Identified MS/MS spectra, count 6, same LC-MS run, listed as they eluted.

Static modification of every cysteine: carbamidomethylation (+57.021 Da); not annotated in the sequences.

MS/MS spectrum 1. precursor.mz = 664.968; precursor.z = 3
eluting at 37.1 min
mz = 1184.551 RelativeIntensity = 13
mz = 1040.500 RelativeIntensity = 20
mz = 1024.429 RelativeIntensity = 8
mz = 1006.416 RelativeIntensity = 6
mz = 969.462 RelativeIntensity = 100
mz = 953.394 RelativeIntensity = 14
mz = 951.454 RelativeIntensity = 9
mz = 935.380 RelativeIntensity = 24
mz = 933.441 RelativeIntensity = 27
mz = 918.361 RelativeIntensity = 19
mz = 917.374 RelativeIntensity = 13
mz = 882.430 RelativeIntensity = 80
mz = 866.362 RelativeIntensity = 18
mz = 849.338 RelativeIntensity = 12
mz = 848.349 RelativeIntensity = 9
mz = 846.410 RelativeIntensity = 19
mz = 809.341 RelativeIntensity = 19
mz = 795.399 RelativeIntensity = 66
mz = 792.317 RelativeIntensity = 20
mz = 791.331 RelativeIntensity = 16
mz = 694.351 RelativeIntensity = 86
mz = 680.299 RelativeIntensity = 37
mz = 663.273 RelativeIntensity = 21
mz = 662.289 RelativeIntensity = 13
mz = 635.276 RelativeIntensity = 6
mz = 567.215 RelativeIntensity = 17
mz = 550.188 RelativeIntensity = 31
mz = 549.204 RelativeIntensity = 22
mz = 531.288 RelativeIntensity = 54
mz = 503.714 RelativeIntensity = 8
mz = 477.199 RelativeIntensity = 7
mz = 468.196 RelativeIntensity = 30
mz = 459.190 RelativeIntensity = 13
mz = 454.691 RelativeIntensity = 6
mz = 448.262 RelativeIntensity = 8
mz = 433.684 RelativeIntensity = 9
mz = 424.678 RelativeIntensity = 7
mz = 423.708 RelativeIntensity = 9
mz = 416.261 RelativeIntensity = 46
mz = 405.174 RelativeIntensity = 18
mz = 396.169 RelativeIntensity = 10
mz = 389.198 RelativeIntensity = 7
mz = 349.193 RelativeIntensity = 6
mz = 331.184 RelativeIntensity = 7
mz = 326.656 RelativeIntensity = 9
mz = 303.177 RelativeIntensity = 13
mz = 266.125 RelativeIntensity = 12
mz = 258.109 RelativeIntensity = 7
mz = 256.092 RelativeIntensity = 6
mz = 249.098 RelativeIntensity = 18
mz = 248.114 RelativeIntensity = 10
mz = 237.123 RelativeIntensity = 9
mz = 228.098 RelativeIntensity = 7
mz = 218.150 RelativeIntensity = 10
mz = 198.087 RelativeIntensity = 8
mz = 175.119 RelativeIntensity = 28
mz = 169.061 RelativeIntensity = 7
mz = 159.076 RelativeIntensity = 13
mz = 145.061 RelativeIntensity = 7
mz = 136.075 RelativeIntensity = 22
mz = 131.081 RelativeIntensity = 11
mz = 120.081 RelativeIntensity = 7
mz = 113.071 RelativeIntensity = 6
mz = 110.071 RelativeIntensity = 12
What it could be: {"QHEGDLEGSASSTYDLQR": "99%"}
Bond coverage: 15 of 17
Peak identities: 969.462 y(8), 694.351 y(5), 882.430 y(7), 795.399 y(6), 531.288 y(4), 416.261 y(3), 680.299 b(6), 550.188 b(5)-NH3, 468.196 b(9)-H2O++, 175.119 y(1), 935.380 b(9)-H2O, 549.204 b(5)-H2O, 136.075 immonium Y, 663.273 b(6)-NH3, 792.317 b(7)-NH3, 1040.500 y(9), 809.341 b(7), 249.098 b(2)-NH3, 866.362 b(8), 405.174 b(7)++, 567.215 b(5), 791.331 b(7)-H2O, 953.394 b(9), 159.076 int. SA, 303.177 y(2), 1184.551 y(11), 662.289 b(6)-H2O, 849.338 b(8)-NH3, 110.071 immonium H, 266.125 b(2), 131.081 int. SA-CO, 248.114 b(2)-H2O, 396.169 b(7)-H2O++, 951.454 y(8)-H2O, 848.349 b(8)-H2O, 433.684 b(8)++, 1024.429 b(10), 198.087 b(3)++, 503.714 b(10)-H2O++, 477.199 b(9)++, 145.061 int. GS, 389.198 y(6)-H2O++, 424.678 b(8)-H2O++, 1006.416 b(10)-H2O

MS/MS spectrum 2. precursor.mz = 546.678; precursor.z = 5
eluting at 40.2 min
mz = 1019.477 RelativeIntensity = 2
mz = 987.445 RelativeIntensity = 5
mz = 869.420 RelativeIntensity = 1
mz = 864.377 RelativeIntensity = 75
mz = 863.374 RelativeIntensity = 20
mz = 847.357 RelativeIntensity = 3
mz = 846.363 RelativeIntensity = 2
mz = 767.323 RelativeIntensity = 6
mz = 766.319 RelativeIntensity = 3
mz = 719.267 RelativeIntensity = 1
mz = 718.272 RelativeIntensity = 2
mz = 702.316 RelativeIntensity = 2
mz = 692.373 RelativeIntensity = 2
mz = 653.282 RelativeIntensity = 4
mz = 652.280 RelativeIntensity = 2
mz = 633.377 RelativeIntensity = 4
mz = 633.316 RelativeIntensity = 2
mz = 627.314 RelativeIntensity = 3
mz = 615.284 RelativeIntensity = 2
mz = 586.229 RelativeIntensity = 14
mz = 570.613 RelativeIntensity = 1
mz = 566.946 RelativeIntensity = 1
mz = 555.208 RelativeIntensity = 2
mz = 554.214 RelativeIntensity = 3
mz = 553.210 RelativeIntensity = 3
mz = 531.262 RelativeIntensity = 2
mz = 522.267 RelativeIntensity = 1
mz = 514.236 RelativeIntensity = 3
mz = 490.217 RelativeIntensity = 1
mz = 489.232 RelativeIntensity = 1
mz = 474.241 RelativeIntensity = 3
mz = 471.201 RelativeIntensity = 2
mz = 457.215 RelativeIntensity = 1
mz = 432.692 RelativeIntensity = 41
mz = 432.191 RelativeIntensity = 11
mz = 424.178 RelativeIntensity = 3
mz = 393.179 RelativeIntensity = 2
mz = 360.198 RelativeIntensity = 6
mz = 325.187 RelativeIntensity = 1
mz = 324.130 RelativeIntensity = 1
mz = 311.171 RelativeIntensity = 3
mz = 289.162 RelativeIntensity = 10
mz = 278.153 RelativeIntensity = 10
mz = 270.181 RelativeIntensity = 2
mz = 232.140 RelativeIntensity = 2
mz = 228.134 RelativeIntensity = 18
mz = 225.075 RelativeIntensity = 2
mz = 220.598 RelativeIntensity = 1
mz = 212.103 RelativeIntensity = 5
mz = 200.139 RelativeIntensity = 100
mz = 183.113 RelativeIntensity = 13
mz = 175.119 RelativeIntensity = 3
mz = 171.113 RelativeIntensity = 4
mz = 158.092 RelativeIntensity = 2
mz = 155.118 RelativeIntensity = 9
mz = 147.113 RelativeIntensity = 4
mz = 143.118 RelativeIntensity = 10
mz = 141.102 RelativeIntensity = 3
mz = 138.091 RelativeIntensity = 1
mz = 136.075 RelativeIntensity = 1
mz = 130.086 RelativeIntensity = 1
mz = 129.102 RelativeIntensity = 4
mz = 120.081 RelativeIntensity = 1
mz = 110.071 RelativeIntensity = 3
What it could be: {"AVVVHADPDDLGKGGHELSLSTGNAGGR": "90%"}
Bond coverage: 11 of 27
Peak identities: 289.162 y(3), 143.118 a(2), 360.198 y(4), 171.113 b(2), 514.236 y(6)-NH3, 110.071 immonium H, 175.119 y(1), 474.241 y(5), 270.181 b(3), 531.262 y(6), 633.316 b(19)+++, 1019.477 b(10), 702.316 y(8)-NH3, 158.092 y(1)-NH3, 692.373 b(7), 615.284 y(7)-NH3, 232.140 y(2), 457.215 y(5)-NH3

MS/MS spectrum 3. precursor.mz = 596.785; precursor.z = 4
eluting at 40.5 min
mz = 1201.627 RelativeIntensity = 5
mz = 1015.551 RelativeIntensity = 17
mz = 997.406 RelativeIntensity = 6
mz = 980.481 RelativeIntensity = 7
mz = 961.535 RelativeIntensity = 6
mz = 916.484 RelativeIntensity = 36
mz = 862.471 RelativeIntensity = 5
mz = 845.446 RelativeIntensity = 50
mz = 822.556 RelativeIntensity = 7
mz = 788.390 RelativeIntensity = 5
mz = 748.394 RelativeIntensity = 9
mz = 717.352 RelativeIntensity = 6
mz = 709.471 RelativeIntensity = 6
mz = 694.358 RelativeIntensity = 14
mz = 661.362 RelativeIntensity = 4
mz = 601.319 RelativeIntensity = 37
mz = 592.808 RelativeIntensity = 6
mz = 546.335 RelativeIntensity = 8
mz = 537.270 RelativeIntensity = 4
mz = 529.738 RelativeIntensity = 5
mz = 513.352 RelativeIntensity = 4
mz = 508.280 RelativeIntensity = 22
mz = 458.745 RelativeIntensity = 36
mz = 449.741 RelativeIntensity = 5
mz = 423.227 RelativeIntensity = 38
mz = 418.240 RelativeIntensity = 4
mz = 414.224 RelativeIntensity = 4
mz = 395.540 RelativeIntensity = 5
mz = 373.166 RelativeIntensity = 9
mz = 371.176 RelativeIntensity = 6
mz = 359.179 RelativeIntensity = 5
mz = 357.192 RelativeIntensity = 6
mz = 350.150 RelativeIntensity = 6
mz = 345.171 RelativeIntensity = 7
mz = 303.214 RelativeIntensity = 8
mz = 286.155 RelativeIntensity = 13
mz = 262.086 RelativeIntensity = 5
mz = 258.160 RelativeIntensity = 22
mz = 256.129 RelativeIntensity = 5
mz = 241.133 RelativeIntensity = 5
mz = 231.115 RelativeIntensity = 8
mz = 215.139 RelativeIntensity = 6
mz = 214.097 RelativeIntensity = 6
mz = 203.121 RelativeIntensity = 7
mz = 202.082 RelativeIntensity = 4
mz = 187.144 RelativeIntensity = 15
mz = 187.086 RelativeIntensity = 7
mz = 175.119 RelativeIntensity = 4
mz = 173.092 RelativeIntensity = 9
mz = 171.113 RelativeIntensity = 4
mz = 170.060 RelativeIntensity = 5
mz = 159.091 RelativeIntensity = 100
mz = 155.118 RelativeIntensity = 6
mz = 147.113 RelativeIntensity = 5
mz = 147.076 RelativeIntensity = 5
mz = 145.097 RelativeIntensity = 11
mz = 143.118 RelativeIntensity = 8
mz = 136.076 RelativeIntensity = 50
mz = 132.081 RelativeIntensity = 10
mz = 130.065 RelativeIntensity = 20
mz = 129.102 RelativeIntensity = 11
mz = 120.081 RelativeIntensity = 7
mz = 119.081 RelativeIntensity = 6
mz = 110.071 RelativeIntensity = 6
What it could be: {"ATTCAQSNYWWVAPSDKDRK": "99%"}
Bond coverage: 12 of 19
Protein match: (rape) hypothetical protein (BnaC09g14950D, A0A078GZH0)
Peak identities: 159.091 immonium W, 845.446 y(7), 136.076 immonium Y, 423.227 y(7)++, 601.319 y(10)++, 458.745 y(8)++, 916.484 y(8), 258.160 int. WV-CO, 508.280 y(9)++, 1015.551 y(9), 694.358 y(11)++, 286.155 int. WV, 129.102 y(1)-H2O, 145.097 a(2), 748.394 y(6), 173.092 b(2), 373.166 int. WW, 546.335 y(4), 143.118 int. VA-CO, 303.214 y(2), 345.171 int. WW-CO, 997.406 b(9), 357.192 int. WVA, 592.808 y(10)-NH3++, 350.150 int. YW, 1201.627 y(10), 147.113 y(1), 449.741 y(8)-H2O++, 256.129 b(3)-H2O, 262.086 int. TC, 414.224 y(7)-H2O++, 171.113 int. VA, 202.082 int. SN, 661.362 y(5), 418.240 y(3)

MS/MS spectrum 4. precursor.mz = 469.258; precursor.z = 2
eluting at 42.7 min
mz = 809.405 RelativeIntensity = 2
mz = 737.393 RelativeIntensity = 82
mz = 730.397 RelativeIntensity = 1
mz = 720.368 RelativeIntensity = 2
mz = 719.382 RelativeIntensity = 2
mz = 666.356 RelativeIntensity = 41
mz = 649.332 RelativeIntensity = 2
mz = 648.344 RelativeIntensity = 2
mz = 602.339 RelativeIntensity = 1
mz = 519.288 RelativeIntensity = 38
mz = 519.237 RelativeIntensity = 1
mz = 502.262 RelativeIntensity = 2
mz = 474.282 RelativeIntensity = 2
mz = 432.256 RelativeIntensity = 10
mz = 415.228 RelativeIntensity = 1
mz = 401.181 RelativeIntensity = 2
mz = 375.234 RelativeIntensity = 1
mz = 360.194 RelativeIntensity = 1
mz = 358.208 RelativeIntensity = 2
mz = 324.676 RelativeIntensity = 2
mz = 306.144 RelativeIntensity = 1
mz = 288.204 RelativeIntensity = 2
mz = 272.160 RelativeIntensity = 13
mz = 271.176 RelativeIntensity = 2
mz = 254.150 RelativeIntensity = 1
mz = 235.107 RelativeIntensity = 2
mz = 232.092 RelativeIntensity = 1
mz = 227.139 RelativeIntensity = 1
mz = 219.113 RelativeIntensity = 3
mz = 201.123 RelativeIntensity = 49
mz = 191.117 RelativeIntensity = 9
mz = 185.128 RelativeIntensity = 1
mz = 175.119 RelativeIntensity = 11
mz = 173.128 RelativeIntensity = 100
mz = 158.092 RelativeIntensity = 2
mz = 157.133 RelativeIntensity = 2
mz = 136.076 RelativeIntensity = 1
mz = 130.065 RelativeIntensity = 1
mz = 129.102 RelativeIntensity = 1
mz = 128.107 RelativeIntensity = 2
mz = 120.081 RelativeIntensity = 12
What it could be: {"SLAFSGSLR": "99%"}
Bond coverage: 7 of 8
Peak identities: 173.128 a(2), 737.393 y(7), 201.123 b(2), 666.356 y(6), 519.288 y(5), 272.160 b(3), 120.081 immonium F, 175.119 y(1), 432.256 y(4), 191.117 int. AF-CO, 219.113 int. AF, 720.368 y(7)-NH3, 288.204 y(2), 271.176 y(2)-NH3, 158.092 y(1)-NH3, 502.262 y(5)-NH3, 648.344 y(6)-H2O, 719.382 y(7)-H2O, 649.332 y(6)-NH3, 235.107 int. FS, 157.133 int. LA-CO, 324.676 y(6)-H2O++, 358.208 y(3)-NH3, 232.092 int. SGS, 360.194 y(7)-H2O++, 415.228 y(4)-NH3, 375.234 y(3), 306.144 int. AFS, 185.128 int. LA, 254.150 b(3)-H2O

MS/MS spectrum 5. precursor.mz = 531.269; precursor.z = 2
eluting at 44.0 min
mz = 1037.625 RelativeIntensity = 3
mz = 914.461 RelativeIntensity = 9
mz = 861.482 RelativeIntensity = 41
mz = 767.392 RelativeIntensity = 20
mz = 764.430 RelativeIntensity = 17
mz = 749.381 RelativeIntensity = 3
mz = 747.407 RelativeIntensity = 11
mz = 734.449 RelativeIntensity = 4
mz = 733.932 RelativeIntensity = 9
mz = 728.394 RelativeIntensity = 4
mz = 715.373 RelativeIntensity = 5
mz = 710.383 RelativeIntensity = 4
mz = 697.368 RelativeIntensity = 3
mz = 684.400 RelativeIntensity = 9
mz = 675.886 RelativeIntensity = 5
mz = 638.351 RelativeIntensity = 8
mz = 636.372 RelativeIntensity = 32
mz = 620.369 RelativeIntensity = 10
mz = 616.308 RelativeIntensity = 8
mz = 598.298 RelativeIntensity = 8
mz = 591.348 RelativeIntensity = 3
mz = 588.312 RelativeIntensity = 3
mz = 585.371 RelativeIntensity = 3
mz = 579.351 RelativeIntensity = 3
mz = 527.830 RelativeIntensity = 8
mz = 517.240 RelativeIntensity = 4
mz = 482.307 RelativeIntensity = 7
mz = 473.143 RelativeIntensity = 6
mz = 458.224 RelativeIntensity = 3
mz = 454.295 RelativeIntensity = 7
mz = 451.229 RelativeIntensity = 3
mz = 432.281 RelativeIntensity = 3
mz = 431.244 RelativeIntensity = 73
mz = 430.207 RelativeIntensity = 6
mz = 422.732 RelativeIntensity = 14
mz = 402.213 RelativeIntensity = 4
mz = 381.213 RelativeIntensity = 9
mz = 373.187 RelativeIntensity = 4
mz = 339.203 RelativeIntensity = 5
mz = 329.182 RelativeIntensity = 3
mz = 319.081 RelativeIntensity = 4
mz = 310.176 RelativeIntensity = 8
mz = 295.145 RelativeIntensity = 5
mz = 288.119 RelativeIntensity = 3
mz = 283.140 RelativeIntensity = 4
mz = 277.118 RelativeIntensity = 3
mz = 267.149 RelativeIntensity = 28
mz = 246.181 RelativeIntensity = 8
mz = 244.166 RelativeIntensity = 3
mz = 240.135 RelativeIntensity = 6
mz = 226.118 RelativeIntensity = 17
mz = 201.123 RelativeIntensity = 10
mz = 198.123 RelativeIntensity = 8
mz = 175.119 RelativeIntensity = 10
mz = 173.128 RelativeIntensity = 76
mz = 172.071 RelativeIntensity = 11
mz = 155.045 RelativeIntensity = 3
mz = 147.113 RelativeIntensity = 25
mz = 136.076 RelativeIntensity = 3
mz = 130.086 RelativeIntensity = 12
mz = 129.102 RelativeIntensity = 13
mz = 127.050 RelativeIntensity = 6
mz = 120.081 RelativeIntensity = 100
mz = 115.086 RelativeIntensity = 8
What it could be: {"FFESAVAYK": "99%"}
Bond coverage: 6 of 8
Peak identities: 120.081 immonium F, 267.149 a(2), 147.113 y(1), 767.392 y(7), 129.102 y(1)-H2O, 130.086 y(1)-NH3, 914.461 y(8), 381.213 y(3), 638.351 y(6), 310.176 y(2), 295.145 b(2), 329.182 int. SAVA, 749.381 y(7)-H2O, 136.076 immonium Y, 288.119 int. ESA

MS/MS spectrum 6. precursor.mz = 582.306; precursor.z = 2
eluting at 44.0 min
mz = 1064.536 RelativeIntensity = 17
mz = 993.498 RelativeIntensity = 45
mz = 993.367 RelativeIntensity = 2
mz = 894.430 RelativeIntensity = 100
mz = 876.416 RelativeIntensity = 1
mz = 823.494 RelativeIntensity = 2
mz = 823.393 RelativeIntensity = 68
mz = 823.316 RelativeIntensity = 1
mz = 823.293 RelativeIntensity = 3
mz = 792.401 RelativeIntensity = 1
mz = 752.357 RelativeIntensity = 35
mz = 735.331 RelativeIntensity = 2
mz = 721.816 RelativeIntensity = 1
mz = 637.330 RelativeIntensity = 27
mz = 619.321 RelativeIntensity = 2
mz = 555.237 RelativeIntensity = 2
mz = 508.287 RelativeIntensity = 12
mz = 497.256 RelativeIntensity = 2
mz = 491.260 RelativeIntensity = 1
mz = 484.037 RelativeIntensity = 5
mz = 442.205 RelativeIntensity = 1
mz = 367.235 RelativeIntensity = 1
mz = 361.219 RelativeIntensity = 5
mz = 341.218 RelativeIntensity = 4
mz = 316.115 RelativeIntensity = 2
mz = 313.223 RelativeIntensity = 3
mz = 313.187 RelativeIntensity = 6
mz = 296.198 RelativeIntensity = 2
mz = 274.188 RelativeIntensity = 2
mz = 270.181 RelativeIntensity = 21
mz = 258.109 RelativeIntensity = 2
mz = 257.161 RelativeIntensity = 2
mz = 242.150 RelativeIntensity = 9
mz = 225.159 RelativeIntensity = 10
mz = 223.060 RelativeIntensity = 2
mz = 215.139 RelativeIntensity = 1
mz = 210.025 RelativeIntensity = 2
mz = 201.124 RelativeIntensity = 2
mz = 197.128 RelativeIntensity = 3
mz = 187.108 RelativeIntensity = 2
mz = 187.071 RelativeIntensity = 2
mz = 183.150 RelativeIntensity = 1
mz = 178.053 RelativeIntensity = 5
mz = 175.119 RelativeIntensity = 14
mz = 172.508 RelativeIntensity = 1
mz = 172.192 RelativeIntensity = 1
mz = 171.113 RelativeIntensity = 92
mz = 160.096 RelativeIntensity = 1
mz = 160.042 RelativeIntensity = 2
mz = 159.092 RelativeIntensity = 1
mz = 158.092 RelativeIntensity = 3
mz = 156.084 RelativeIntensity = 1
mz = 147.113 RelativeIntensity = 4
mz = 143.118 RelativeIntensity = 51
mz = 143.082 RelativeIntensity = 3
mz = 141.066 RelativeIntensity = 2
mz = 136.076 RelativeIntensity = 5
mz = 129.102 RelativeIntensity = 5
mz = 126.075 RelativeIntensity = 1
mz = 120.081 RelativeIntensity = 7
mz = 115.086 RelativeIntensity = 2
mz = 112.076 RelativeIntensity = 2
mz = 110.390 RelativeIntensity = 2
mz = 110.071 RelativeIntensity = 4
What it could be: {"VAVAADEFSVR": "99%"}
Bond coverage: 10 of 10
Peak identities: 894.430 y(8), 171.113 b(2), 823.393 y(7), 143.118 a(2), 993.498 y(9), 752.357 y(6), 637.330 y(5), 270.181 b(3), 1064.536 y(10), 175.119 y(1), 508.287 y(4), 242.150 int. AVA, 120.081 immonium F, 313.187 int. AVAA, 361.219 y(3), 341.218 b(4), 143.082 int. AA, 313.223 a(4), 158.092 y(1)-NH3, 619.321 y(5)-H2O, 187.071 int. AD, 257.161 y(2)-NH3, 115.086 int. AA-CO, 497.256 y(9)++, 274.188 y(2), 187.108 int. SV, 258.109 int. AAD, 316.115 int. ADE, 735.331 y(6)-NH3, 491.260 y(4)-NH3, 876.416 y(8)-H2O

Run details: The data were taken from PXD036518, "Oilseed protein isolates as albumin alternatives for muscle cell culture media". The study tests bulk oilseed protein isolates from rapeseed, cottonseed and soybean as cheap replacements for recombinant albumin in serum-free media for bovine muscle stem cells. The isolates were characterized by shotgun proteomics to relate their protein composition to their function in culture. Conditions of this sample: organism: Brassica napus; material: rapeseed protein isolate; extract: alkaline extraction, acid precipitation, soluble at pH 7.2, ultrafiltration 3 kDa. The proteins underwent trypsin digestion. Spectra were recorded on Orbitrap Exploris 480 using HCD fragmentation.